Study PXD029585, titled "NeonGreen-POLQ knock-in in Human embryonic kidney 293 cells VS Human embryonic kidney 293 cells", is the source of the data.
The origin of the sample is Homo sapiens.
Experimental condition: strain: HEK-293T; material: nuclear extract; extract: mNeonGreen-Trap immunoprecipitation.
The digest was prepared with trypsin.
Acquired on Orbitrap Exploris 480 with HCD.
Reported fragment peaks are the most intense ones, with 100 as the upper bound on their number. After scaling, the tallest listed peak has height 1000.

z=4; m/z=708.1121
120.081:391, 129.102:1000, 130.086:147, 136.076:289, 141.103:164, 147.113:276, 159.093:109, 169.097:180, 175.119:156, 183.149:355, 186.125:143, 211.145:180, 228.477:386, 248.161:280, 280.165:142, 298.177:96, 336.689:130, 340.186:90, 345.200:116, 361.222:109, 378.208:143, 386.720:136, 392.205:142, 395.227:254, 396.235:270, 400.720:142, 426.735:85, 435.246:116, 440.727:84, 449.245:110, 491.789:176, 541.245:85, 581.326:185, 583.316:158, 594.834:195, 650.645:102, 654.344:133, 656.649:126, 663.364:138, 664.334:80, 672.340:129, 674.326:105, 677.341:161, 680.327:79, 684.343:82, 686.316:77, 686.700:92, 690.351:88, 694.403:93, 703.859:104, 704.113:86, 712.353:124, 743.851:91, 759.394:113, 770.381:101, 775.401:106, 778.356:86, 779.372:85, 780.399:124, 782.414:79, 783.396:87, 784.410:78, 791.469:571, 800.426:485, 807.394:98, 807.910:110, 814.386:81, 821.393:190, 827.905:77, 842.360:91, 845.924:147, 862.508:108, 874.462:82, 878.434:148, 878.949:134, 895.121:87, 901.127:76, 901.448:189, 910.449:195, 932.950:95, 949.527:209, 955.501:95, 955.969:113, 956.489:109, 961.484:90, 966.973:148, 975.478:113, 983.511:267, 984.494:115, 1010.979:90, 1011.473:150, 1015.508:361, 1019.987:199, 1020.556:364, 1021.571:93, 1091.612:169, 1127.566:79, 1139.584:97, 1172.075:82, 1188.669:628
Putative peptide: KGTGKEQAPLEMSM(ox)HPAASAPLSVFTK
Confidence: 0.90
Other possibilities: KGTGKEQAPLEM(ox)SMHPAASAPLSVFTK, probability 0.05
Monoisotopic mass: 2828.4201 Da; Mass error: -0.3 ppm; Bond coverage: 20 of 26; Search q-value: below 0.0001; Source protein: Transcription initiation factor TFIID subunit 2 (TAF2, Q6P1X5); Residues: 1110-1136; Species: Homo sapiens; Precursor neutral mass: 2828.419 Da; Order taken from the database: T3-A8, S13-M14
Identified fragments (first sequence): {"147.113": "y1+", "248.161": "y2+", "395.227": "y3+", "581.326": "y5+", "694.403": "y6+", "791.469": "y7+", "396.235": "y7++", "862.508": "y8+", "949.527": "y9+", "1020.556": "y10+", "1091.612": "y11+", "1188.669": "y12+", "594.834": "y12++", "663.364": "y13++", "780.399": "y15++", "845.924": "y16++", "910.449": "y17++", "966.973": "y18++", "1015.508": "y19++", "677.341": "y19+++", "901.127": "y26+++", "186.125": "b2+", "800.426": "b8+", "400.720": "b8++", "449.245": "b9++", "1139.584": "b11+", "821.393": "b15++", "656.649": "b19+++", "1019.987": "b20++", "680.327": "b20+++", "779.372": "b23+++", "895.121": "b26+++", "129.102": "y1-H2O+", "130.086": "y1-NH3+", "378.208": "y3-NH3+", "901.448": "y17-H2O++", "983.511": "y19-CH4SO++", "169.097": "b2-NH3+", "583.316": "b6-H2O+", "712.353": "b7-NH3+", "782.414": "b8-H2O+", "783.396": "b8-NH3+", "392.205": "b8-NH3++", "440.727": "b9-NH3++", "743.851": "b14-H2O++", "975.478": "b19-H2O++", "1010.979": "b20-H2O++", "1011.473": "b20-NH3++", "703.859": "precursor-NH3++++", "183.149": "int. PL-CO", "211.145": "int. PL", "280.165": "int. PLS-H2O", "298.177": "int. PLS", "340.186": "int. PLE", "120.081": "imm(F)", "704.113": "precursor-NH3++++ iso1"}